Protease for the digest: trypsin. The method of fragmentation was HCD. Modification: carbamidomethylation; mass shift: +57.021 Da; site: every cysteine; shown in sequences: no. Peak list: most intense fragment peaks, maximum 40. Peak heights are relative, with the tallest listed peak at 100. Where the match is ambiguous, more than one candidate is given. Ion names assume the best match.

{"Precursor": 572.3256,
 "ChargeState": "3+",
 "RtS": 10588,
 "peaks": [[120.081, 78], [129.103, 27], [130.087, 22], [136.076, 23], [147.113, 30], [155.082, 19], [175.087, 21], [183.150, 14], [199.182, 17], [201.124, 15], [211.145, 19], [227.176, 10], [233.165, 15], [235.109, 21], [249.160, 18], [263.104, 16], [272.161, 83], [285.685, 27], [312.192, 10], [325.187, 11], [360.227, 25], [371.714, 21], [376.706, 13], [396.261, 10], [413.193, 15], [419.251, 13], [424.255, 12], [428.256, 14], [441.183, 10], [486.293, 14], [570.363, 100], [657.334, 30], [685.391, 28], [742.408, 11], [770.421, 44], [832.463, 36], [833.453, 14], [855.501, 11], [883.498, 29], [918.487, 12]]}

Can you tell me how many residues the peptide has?
It has 16 residues.

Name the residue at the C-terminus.
Residue: lysine (K).

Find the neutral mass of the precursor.
Result 1713.955 Da; calc: (m/z − 1.00728) × 3.

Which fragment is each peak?
120.081 [immonium F], 129.103 [y(1)-18], 130.087 [y(1)-17], 147.113 [y(1)], 183.150 [PL-28 internal], 199.182 [LL-28 internal], 211.145 [PL internal], 227.176 [LL internal], 235.109 [FD-28 internal], 263.104 [FD internal], 272.161 [b(3)], 285.685 [y(6)^2], 325.187 [PLGG internal], 360.227 [y(4)], 376.706 [b(7)-18^2], 424.255 [PLGGV internal], 570.363 [y(6)], 657.334 [b(6)], 685.391 [y(7)], 770.421 [b(7)], 832.463 [y(8)], 883.498 [b(8)]

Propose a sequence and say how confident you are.
GTLNRDLLFDPLGGVK
Estimated confidence: very strong
Competing matches: none found

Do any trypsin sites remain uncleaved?
After R5; 1 in total.

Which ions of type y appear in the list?
y1, y4, y6, y7 and y8.

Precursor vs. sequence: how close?
Error in ppm: +7.9 (calculated m/z 572.3211).

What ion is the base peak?
m/z 570.363: y(6), the last 6 residues (PLGGVK), charge 1+.